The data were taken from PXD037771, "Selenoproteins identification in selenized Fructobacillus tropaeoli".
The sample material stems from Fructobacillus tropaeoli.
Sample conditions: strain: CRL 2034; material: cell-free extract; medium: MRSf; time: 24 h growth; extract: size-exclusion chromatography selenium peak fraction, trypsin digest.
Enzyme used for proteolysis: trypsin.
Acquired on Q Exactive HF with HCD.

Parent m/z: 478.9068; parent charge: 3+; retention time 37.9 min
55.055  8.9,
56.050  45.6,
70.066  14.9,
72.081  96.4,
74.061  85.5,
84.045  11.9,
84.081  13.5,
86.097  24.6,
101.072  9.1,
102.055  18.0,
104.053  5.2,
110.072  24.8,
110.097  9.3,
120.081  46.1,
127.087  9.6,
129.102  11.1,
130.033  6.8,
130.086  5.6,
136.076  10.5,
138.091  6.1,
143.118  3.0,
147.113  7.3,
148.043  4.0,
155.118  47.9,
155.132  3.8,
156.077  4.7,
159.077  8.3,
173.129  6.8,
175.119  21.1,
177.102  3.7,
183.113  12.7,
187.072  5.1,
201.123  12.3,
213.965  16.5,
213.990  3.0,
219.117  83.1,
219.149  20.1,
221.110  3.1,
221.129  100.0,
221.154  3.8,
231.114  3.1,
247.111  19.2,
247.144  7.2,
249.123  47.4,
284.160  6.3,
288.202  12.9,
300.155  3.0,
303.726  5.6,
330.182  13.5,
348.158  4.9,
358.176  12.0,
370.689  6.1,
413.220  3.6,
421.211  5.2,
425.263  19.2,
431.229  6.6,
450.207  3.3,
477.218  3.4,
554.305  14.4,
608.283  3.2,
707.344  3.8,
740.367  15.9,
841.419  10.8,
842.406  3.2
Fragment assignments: 72.081 -> immonium V, 74.061 -> immonium T, 84.045 -> immonium E-H2O, 86.097 -> immonium L/I, 102.055 -> immonium E, 104.053 -> immonium M, 110.072 -> immonium H, 120.081 -> immonium F, 175.119 -> y1, 183.113 -> b2-CH4SO, 219.117 -> a2, 247.111 -> b2, 284.160 -> b3-CH4SO, 288.202 -> y2, 348.158 -> b3, 370.689 -> y6²⁺, 421.211 -> y7²⁺, 425.263 -> y3, 431.229 -> b4-CH4SO, 477.218 -> b4-H2O, 554.305 -> y4, 740.367 -> y6, 841.419 -> y7
Plausible peptides:
1. M(ox)VTFVTGEEHIR	99%
Modifications: oxidation on M1; Molecular formula: C62H99N17O20S; Theoretical neutral mass: 1433.6973 Da; Species: Fructobacillus tropaeoli; Order not shown by the fragments: M1-V2, F4-V5, G7-E8